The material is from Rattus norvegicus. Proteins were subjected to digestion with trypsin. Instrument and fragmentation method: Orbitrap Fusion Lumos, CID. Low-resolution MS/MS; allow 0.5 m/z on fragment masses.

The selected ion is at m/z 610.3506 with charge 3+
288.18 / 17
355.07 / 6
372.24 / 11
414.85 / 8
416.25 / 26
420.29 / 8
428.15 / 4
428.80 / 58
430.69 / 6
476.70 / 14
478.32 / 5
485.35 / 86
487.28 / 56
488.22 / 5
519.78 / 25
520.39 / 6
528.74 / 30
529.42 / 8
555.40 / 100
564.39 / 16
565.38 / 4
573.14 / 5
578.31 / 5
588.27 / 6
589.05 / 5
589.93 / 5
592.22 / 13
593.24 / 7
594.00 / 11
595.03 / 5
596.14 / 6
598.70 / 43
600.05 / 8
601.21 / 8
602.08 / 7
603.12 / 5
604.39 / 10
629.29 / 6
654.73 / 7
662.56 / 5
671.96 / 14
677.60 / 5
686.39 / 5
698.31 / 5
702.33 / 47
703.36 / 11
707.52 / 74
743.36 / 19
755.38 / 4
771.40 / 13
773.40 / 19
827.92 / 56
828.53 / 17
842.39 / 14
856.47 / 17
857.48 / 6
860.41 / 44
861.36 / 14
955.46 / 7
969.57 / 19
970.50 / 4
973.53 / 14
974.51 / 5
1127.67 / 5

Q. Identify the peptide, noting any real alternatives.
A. [TMT6plex]-ASLQNLLSASQAQLR
Confidence: 99%

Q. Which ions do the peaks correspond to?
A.
288.18,y2
416.25,y3
487.28,y4
702.33,y6
773.40,y7
860.41,y8
430.69,y8 2+
973.53,y9
629.29,b4
743.36,b5
372.24,b5 2+
856.47,b6
428.80,b6 2+
969.57,b7
485.35,b7 2+
528.74,b8 2+
1127.67,b9
564.39,b9 2+
671.96,b11 2+
707.52,b12 2+
771.40,b13 2+
827.92,b14 2+
755.38,y7-H2O
842.39,y8-H2O
955.46,y9-H2O
478.32,y9-H2O 2+
519.78,b8-H2O 2+
555.40,b9-H2O 2+
598.70,b10-H2O 2+
604.39,parent-H2O 3+
488.22,y4 iso1
703.36,y6 iso1
857.48,b6 iso1
861.36,y8 iso1
970.50,b7 iso1
974.51,y9 iso1

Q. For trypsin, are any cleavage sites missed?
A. No missed sites.